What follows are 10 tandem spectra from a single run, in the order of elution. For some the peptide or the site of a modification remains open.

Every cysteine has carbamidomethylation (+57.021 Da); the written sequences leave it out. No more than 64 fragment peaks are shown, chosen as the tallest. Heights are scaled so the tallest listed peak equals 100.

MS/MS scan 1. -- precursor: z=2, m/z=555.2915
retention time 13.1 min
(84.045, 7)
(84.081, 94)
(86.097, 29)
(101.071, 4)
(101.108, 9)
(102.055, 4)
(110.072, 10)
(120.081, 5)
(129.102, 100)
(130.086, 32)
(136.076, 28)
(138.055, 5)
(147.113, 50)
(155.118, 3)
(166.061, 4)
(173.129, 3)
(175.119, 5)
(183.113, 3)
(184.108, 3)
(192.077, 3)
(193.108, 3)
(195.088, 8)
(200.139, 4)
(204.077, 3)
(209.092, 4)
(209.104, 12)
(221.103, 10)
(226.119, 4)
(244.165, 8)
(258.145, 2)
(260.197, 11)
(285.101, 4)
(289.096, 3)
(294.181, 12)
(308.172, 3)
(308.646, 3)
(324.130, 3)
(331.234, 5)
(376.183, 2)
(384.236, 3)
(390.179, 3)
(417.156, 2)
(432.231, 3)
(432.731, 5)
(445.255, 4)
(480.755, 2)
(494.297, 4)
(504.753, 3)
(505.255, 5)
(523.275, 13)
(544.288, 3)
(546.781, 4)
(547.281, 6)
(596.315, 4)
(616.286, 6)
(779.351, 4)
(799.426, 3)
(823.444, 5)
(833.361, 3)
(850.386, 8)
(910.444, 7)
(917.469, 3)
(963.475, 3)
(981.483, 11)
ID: unidentified

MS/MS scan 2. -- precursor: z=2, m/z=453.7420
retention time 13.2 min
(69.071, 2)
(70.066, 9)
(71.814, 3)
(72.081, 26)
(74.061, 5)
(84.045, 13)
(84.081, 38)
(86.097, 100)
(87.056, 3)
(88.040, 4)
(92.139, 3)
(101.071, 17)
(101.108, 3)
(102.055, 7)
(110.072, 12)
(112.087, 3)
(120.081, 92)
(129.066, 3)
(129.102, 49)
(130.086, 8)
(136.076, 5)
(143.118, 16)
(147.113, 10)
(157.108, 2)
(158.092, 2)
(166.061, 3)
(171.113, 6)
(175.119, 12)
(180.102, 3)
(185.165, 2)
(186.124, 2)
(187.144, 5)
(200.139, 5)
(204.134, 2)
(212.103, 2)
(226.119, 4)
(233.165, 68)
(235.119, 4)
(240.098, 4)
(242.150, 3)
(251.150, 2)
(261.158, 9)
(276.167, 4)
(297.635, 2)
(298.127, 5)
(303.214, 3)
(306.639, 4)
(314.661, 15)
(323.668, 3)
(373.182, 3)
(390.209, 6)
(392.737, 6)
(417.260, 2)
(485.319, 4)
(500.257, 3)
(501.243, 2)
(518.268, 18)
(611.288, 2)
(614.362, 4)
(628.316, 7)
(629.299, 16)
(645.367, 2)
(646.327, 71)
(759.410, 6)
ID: FIQQNTR
Probability correct: 90%
Peak assignments:
175.119	y1
276.167	y2
390.209	y3
518.268	y4
646.327	y5
323.668	y5^2+
759.410	y6
261.158	b2
157.108	y1-H2O
158.092	y1-NH3
373.182	y3-NH3
500.257	y4-H2O
501.243	y4-NH3
628.316	y5-H2O
629.299	y5-NH3
314.661	y5-H2O^2+
233.165	a2
242.150	internal-IQ
74.061	imm T
84.045	imm Q-NH3
86.097	imm L/I
87.056	imm N
101.071	imm Q
112.087	imm R-NH3
120.081	imm F

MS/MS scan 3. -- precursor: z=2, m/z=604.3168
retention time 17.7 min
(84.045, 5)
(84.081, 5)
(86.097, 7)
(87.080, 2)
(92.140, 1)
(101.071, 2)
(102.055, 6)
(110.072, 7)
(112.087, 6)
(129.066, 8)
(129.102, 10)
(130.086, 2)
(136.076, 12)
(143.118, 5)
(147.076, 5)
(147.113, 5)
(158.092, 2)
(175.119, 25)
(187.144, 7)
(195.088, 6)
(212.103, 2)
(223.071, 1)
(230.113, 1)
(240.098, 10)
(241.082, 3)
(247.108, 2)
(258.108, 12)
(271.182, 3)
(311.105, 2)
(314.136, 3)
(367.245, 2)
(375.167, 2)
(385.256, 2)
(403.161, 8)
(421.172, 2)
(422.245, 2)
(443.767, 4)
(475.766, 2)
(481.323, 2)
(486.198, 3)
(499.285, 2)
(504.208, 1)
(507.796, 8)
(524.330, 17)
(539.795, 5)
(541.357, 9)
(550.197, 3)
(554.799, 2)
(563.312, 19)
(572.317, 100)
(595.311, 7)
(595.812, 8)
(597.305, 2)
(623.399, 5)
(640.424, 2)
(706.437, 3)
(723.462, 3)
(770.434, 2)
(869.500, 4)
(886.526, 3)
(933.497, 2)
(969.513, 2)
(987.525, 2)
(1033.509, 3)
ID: no peptide assigned

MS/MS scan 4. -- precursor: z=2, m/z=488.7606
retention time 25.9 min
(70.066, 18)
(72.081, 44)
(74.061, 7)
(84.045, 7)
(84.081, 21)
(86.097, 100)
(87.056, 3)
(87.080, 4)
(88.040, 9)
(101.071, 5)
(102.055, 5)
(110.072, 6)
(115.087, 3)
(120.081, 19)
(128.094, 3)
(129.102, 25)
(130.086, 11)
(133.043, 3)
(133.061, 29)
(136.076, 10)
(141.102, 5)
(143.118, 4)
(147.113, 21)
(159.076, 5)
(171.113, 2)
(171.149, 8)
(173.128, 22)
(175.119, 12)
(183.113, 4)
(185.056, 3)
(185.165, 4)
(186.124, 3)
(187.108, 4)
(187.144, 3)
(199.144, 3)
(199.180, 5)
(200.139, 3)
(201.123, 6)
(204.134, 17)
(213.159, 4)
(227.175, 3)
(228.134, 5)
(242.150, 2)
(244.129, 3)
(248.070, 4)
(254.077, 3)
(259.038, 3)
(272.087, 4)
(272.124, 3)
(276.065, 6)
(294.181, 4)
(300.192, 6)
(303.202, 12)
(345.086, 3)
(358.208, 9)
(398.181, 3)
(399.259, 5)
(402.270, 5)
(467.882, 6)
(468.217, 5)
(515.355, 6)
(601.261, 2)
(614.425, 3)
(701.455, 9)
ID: DCSVLVVGK
Probability correct: 99%
Peak assignments:
147.113	y1
204.134	y2
303.202	y3
402.270	y4
515.355	y5
614.425	y6
701.455	y7
276.065	b2
129.102	y1-H2O
130.086	y1-NH3
186.124	y2-H2O
187.108	y2-NH3
345.086	b3-H2O
88.040	a1
248.070	a2
171.149	internal-VV-CO
185.165	internal-VL-CO
199.144	internal-VV
213.159	internal-VL
300.192	internal-SVL
399.259	internal-SVLV
72.081	imm V
84.081	imm K-NH3
86.097	imm L/I
133.043	imm C(cam)

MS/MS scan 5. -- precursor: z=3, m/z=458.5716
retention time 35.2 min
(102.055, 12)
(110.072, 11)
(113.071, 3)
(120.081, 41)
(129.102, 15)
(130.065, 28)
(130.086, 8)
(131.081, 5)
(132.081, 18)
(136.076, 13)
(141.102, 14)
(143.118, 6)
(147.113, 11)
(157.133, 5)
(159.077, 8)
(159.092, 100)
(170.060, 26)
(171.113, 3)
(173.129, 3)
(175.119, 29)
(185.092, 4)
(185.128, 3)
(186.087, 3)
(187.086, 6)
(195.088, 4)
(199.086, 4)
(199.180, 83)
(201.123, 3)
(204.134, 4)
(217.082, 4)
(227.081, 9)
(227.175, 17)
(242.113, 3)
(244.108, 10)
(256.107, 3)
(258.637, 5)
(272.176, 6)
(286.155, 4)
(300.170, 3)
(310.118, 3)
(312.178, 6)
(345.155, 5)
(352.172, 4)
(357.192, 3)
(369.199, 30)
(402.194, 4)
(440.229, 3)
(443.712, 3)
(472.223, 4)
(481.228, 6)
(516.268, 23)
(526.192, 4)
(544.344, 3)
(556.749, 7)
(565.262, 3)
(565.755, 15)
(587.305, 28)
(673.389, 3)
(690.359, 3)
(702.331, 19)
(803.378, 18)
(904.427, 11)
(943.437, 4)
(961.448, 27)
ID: ETGLTGIDAFHGR
Probability correct: 45%
Competing matches: another sequence or form, probability 55%
Peak assignments:
175.119	y1
369.199	y3
516.268	y4
258.637	y4^2+
587.305	y5
702.331	y6
352.172	y3-NH3
102.055	a1
110.072	imm H
120.081	imm F

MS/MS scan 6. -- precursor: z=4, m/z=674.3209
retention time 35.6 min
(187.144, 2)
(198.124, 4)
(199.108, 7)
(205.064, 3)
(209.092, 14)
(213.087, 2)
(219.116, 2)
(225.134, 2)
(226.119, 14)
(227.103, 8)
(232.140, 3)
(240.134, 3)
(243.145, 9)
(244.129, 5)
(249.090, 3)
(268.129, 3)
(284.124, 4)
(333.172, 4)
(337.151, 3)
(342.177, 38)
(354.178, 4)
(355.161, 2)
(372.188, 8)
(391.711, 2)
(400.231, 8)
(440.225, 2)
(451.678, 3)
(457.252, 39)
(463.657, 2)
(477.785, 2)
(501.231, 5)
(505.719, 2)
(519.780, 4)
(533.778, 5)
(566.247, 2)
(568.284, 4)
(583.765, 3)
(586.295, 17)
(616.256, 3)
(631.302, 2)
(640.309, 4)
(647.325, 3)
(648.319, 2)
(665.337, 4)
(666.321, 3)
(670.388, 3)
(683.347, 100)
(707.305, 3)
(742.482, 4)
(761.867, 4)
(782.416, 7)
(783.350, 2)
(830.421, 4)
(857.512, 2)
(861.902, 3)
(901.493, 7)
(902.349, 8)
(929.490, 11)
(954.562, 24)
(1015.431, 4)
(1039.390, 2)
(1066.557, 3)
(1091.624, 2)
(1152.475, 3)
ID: not identified

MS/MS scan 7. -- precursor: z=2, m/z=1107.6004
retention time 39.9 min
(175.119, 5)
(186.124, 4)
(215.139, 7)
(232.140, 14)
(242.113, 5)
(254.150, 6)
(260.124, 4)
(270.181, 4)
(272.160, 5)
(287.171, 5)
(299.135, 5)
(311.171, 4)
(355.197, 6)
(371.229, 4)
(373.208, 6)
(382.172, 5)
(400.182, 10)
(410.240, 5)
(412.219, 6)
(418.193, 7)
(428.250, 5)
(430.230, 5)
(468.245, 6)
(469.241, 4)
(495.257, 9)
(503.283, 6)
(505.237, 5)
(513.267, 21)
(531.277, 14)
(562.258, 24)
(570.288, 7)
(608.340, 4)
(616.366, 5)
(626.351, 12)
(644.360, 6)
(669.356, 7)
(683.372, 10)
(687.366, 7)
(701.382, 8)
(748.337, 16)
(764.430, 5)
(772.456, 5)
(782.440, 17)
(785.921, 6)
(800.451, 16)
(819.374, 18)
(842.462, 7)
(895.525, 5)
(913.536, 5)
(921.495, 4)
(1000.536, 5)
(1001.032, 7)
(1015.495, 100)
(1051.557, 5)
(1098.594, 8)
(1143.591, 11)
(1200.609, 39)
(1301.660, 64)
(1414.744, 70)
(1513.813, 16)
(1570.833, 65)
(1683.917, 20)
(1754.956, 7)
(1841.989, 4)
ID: not identified

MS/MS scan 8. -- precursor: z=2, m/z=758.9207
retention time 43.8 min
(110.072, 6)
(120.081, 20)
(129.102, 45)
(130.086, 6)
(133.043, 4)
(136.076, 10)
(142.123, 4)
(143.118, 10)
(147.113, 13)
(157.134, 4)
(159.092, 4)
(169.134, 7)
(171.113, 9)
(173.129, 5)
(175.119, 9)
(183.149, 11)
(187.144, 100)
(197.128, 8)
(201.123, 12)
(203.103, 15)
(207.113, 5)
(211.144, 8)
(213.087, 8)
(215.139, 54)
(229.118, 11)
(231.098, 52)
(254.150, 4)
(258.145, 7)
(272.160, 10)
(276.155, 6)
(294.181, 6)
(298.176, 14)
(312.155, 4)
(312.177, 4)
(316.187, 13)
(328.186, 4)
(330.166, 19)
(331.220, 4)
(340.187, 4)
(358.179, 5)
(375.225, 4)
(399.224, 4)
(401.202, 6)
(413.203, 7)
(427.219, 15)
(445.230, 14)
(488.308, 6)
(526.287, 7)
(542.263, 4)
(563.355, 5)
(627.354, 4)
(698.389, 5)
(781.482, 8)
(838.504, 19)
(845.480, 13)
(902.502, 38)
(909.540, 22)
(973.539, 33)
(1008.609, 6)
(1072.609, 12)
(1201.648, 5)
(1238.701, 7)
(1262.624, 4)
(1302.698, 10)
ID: not identified

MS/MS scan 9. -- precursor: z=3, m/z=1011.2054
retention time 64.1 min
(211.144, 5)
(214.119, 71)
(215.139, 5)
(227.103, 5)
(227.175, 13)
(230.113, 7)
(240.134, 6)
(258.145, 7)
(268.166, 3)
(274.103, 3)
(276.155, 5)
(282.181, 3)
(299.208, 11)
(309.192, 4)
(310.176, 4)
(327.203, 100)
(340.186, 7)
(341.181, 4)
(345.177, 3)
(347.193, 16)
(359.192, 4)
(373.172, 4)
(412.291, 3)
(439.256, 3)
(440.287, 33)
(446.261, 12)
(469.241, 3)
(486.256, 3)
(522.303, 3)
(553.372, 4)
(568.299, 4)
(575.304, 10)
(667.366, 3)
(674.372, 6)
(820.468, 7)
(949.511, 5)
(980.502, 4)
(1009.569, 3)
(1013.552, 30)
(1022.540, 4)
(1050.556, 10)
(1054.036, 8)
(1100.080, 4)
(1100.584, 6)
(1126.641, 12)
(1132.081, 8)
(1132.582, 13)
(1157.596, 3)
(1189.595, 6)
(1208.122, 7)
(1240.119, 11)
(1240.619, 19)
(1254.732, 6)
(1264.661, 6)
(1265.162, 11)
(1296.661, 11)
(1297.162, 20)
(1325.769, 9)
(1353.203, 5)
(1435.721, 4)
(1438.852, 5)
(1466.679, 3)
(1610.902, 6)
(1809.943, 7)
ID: no peptide assigned

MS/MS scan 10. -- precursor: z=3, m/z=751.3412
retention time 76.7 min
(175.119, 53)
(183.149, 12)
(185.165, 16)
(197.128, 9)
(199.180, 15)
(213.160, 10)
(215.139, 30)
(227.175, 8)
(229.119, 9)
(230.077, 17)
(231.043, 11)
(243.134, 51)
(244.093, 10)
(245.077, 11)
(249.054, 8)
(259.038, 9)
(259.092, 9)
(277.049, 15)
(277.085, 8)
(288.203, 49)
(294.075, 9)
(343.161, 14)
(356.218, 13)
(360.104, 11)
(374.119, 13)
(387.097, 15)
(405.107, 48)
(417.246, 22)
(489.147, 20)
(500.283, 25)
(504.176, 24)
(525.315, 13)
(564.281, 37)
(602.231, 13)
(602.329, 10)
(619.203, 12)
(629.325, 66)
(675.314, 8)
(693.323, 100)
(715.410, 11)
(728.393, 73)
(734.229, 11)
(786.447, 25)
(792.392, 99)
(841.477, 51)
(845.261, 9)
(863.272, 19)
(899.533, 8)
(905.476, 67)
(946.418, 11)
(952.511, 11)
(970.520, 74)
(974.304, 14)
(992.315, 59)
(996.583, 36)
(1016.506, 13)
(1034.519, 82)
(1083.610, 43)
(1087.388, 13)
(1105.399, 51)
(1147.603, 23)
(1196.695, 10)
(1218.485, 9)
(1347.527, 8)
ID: no reliable match

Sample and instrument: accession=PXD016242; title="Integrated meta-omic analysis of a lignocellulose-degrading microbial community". Recorded for this sample: organism: SEM1b microbial consortium (Ruminiclostridium thermocellum, Coprothermobacter proteolyticus, Methanothermobacter thermautotrophicus and others); material: cells from culture; medium: spruce cellulose medium; time: 23 h. Enzymatic digestion was performed using trypsin. The mass spectrometer used was Q Exactive, with HCD as the fragmentation method.